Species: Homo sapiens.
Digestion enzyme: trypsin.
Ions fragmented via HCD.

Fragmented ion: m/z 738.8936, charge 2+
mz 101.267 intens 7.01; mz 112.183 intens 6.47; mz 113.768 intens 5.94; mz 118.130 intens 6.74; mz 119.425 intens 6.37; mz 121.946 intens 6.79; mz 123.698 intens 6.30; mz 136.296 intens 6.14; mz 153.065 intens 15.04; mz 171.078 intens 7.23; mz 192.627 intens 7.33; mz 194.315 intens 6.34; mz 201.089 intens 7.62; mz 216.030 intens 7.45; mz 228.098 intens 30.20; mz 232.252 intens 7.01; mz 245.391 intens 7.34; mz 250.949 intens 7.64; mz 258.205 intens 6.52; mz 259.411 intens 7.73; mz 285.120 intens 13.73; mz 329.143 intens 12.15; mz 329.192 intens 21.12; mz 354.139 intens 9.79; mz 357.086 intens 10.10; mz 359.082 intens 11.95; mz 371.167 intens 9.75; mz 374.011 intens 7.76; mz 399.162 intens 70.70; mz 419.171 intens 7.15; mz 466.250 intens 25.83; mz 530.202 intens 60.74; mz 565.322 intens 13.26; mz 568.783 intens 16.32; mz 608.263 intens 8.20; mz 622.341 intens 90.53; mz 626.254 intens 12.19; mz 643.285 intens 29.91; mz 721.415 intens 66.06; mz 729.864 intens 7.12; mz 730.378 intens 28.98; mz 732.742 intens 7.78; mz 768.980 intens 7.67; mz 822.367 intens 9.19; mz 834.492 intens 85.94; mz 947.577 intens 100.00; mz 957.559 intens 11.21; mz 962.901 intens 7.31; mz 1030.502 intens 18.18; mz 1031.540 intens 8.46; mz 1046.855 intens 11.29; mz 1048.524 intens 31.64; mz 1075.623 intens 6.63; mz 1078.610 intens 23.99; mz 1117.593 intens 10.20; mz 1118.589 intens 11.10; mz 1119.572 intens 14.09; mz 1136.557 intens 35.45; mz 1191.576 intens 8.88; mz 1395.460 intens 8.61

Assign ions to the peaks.
y3	329.192
y4	466.250
y5	565.322
y6	622.341
y7	721.415
y8	834.492
y9	947.577
y10	1078.610
b2	171.078
b3	285.120
b4	399.162
b5	530.202
b6	643.285
b2-H2O	153.065
b6-NH3	626.254
a4	371.167
parent-NH3^2	730.378

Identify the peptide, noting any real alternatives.
(ac)-AGNNMLLVGVHGPR
Probability correct: 99%

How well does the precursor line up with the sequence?
Theoretical m/z 738.8906; mass error +4.0 ppm.

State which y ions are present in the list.
y3, y4, y5, y6, y7, y8, y9 and y10.

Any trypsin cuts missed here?
Missed cleavages: none.